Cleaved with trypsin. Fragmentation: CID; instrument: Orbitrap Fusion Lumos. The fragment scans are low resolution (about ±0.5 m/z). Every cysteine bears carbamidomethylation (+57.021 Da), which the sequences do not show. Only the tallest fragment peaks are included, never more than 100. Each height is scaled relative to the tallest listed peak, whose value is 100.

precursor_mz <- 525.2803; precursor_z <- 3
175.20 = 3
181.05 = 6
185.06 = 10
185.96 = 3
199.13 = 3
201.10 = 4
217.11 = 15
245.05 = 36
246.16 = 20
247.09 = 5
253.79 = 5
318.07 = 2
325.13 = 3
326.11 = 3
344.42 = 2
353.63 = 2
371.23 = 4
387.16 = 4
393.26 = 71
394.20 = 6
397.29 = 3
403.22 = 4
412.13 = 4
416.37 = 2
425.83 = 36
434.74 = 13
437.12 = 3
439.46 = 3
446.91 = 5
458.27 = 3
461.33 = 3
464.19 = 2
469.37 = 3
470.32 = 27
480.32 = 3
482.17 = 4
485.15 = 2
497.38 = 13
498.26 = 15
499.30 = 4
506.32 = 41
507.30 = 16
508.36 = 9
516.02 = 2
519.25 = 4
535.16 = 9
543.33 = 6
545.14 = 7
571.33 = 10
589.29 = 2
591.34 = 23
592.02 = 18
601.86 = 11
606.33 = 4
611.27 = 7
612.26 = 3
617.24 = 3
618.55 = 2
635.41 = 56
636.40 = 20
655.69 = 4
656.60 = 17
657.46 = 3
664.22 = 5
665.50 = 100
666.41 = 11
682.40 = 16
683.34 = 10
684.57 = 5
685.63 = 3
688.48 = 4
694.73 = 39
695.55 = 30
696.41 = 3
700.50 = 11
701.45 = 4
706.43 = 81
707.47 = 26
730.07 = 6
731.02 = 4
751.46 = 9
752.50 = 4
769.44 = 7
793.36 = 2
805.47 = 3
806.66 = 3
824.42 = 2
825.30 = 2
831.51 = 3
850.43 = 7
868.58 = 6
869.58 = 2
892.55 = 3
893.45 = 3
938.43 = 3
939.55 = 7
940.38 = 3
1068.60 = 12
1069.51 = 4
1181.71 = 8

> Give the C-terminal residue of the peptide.
Arginine [R].

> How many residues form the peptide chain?
15 residues.

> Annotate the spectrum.
y1+ (175.20), a2+ (217.11), b2+ (245.05), y2+ (246.16), y3+ (393.26), y3+ M+1 (394.20), y7++ (403.22), b9-H2O++ (425.83), b9++ (434.74), y8++ (446.91), b10++ (470.32), b5+ (498.26), b5+ M+1 (499.30), y4+ (506.32), y4+ M+1 (507.30), b11++ (535.16), b12++ (591.34), b6+ (611.27), b6+ M+1 (612.26), y5+ (635.41), y5+ M+1 (636.40), y13-H2O++ or b13-NH3++ (656.60), y13++ (665.50), b7+ (682.40), b14++ (700.50), y6+ (706.43), y6+ M+1 (707.47), y14++ (730.07), b8-H2O+ (751.46), b8-H2O+ M+1 (752.50), b8+ (769.44), y7+ (805.47), b9-H2O+ (850.43), b9+ (868.58), b9+ M+1 (869.58), y8+ (892.55), b10+ (939.55), b10+ M+1 (940.38), b11+ (1068.60), b11+ M+1 (1069.51), b12+ (1181.71)

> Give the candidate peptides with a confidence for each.
DEPGVLASVAEIFAR
Certainty: almost certain